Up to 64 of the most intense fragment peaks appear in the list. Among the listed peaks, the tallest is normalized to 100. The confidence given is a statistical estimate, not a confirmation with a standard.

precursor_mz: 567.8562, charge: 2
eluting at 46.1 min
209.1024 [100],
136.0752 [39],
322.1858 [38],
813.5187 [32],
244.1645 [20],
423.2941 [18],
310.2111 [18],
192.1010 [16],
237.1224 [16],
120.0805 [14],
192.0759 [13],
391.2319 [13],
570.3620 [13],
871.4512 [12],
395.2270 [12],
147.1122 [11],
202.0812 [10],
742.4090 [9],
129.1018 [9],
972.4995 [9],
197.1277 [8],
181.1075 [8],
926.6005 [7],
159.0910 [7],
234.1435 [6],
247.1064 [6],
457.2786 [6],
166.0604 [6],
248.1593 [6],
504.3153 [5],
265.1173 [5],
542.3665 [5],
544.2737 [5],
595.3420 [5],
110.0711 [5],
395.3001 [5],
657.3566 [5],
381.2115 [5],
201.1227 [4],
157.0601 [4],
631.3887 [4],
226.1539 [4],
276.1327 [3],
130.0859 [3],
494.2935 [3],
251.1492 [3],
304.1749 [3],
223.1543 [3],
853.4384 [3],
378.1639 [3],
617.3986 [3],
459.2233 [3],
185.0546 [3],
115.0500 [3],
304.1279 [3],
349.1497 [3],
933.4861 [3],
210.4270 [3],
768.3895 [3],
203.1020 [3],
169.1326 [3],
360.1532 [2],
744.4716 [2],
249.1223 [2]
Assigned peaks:
- 110.0711: H immonium
- 120.0805: F immonium
- 129.1018: y1-H2O
- 130.0859: y1-NH3
- 147.1122: y1
- 169.1326: int. PV-CO
- 181.1075: a2
- 197.1277: int. PV
- 209.1024: b2
- 223.1543: int. HI-CO
- 226.1539: y2-H2O
- 244.1645: y2
- 251.1492: int. HI
- 304.1749: b3-H2O
- 310.2111: int. IPV
- 322.1858: b3
- 391.2319: y3
- 423.2941: int. IPVI
- 504.3153: y4
- 570.3620: int. PVIIF
- 617.3986: y5
- 631.3887: b6
- 744.4716: b7
- 813.5187: y7
- 926.6005: y8
Likeliest peptide: AHIPVIIFPK
Certainty: confident
Modifications: none
Chemical formula: C57H91N13O11
Precursor error: +1.5 ppm
Matched intensity: 58%
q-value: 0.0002
Protein: Uncharacterized protein LOC116306811 (LOC116306811, A0A6P8J433)
Measured neutral mass: 1133.698 Da

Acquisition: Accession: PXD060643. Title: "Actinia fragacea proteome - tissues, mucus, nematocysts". The sample originates from Actinia fragacea. Sample details: extract: SDT buffer protein extract, trypsin digest. The proteins had been digested by trypsin. Spectra from Q Exactive HF.